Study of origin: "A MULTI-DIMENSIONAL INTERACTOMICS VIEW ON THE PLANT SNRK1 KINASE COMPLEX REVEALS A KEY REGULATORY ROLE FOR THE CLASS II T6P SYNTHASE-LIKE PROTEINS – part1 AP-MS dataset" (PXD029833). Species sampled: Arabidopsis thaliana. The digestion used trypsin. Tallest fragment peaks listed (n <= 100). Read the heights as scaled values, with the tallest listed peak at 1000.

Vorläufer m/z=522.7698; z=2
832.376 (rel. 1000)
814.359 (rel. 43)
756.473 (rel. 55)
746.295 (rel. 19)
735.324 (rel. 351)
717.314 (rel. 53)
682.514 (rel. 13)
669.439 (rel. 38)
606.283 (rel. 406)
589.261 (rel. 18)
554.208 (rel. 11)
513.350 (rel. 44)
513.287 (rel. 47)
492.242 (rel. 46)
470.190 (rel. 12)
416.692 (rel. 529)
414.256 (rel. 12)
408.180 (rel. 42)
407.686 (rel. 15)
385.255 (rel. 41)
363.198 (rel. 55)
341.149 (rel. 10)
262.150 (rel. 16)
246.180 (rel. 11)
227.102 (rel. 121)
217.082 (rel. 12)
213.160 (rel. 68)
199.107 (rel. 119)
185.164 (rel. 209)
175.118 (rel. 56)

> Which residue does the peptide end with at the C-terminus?
Arginine, R.

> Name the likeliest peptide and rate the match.
IVPENETSR (confident)

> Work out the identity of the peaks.
| m/z | ion |
|---|---|
| 832.376 | y7 |
| 416.692 | y7^2 |
| 606.283 | y5 |
| 735.324 | y6 |
| 185.164 | a2 |
| 227.102 | int PE |
| 199.107 | int PE-CO |
| 213.160 | b2 |
| 175.118 | y1 |
| 363.198 | y3 |
| 717.314 | y6-H2O |
| 492.242 | y4 |
| 814.359 | y7-H2O |
| 408.180 | y7-NH3^2 |
| 589.261 | y5-NH3 |
| 262.150 | y2 |
| 407.686 | y7-H2O^2 |
| 470.190 | int PENE |

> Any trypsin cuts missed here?
It has none.

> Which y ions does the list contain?
y1, y2, y3, y4, y5, y6 and y7.

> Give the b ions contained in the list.
b2.